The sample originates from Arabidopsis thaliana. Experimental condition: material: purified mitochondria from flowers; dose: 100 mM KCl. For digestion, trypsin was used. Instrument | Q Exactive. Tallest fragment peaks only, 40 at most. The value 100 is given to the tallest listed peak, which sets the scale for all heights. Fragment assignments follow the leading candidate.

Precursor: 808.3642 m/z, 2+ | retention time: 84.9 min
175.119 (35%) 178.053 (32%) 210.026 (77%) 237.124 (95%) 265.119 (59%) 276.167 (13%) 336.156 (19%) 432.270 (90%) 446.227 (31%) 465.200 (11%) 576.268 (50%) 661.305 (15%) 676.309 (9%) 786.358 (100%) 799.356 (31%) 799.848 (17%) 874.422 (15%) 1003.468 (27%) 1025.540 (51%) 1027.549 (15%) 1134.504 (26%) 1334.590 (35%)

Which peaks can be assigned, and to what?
{"y1": 175.119, "a2": 237.124, "b2": 265.119, "y2": 276.167, "b3": 336.156, "y3": 432.270, "y7++": 446.227, "b4": 465.200, "y9++": 576.268, "y5-NH3": 661.305, "y11++": 676.309, "precursor-H2O++": 799.356, "precursor-NH3++": 799.848, "y7-NH3": 874.422, "y8-NH3": 1003.468, "y9-NH3": 1134.504, "y11-NH3": 1334.590}

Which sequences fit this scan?
* TYAEMENVMDRTR | 99%

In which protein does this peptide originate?
GrpE protein homolog 2, mitochondrial (Mge2, Q8LB47), residues 172 to 184; the same sequence is also encoded elsewhere (other genes: 2).

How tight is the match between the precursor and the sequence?
Theory gives m/z 808.3638; the error is then +0.5 ppm.

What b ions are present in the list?
b2, b3 and b4.

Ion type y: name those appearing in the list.
y1, y2, y3, y7, y9 and y11.